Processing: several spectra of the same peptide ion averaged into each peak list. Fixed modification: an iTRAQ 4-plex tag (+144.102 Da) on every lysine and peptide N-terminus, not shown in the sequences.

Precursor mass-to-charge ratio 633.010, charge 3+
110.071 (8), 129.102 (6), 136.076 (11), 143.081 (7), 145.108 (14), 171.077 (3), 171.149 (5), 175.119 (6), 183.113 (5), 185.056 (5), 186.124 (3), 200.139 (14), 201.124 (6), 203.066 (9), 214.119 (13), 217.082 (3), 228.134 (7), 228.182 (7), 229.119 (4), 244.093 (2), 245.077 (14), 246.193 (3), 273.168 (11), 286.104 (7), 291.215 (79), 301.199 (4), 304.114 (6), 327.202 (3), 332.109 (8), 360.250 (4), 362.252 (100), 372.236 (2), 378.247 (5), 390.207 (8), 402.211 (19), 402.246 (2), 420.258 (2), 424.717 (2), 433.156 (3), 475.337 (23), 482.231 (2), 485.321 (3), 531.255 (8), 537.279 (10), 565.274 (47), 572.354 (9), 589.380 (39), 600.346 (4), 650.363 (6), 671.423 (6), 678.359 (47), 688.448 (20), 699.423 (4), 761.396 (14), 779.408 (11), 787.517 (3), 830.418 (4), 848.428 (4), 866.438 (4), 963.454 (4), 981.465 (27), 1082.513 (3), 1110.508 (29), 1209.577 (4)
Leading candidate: QEYLTSDEVVNIAK
Match probability: 0.99
Modified residues: only the fixed ones | Theoretical neutral mass: 1896.0084 Da | Bond coverage: 13 of 13 | Residues whose order the peaks leave open: none
Identified fragments:
362.252  y2
291.215  y1
565.274  b3
678.359  b4
589.380  y4
1110.508  b8
981.465  b7
475.337  y3
688.448  y5
402.211  b2
145.108  cleaved tag
761.396  b5-H2O
200.139  int(NI-CO)
245.077  int(DE)
214.119  int(VN)
136.076  Imm-Y
779.408  b5
273.168  b1
537.279  a3
572.354  y4-NH3
203.066  int(SD)
332.109  int(SDE)
228.134  int(NI)
286.104  int(TSD-H2O)
304.114  int(TSD)
201.124  int(EV-CO)
650.363  a4
671.423  y5-NH3
185.056  int(SD-H2O)
229.119  int(EV)
848.428  b6-H2O
963.454  b7-H2O
1209.577  b9
866.438  b6
1082.513  a8
186.124  int(VN-CO)
217.082  int(DE-CO)
433.156  int(TSDE)
787.517  y6
327.202  int(VNI)

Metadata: Origin (species): Plasmodium falciparum. Fragmented by HCD.